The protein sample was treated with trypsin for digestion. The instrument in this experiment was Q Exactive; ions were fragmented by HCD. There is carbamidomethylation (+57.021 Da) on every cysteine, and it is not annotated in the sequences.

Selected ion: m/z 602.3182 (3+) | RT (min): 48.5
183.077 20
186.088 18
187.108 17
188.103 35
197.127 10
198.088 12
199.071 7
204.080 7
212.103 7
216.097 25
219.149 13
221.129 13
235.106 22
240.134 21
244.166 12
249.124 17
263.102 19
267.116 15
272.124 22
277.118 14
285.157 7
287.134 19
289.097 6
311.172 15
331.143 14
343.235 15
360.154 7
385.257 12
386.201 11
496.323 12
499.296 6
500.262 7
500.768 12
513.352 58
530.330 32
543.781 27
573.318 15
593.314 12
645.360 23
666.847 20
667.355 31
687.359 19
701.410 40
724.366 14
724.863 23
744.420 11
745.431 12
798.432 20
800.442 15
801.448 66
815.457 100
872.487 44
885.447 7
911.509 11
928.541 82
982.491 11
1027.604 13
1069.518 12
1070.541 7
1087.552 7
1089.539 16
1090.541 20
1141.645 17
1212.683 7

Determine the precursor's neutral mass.
It is 1803.933 Da, since (m/z − 1.00728) × 3 gives that value.

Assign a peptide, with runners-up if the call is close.
1. NTFETANVINGMPLRK, 99%

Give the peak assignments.
ion	m/z
y4	513.352
y6	701.410
y7	815.457
y8	928.541
y9	1027.604
y10	1141.645
y11	1212.683
b2	216.097
y4-NH3	496.323
y7-NH3	798.432
y8-NH3	911.509
b2-H2O	198.088
b2-NH3	199.071
a2	188.103
int ANV	285.157
int TAN	287.134
int TANV	386.201

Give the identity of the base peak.
mz=815.457; ion=y7; description=the last 7 residues (NGMPLRK), charge 1+

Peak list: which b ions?
b2.

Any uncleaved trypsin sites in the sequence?
The enzyme failed to cut after R15, giving a count of 1.

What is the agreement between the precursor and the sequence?
Theoretical m/z = 602.3173, thus error = +1.4 ppm.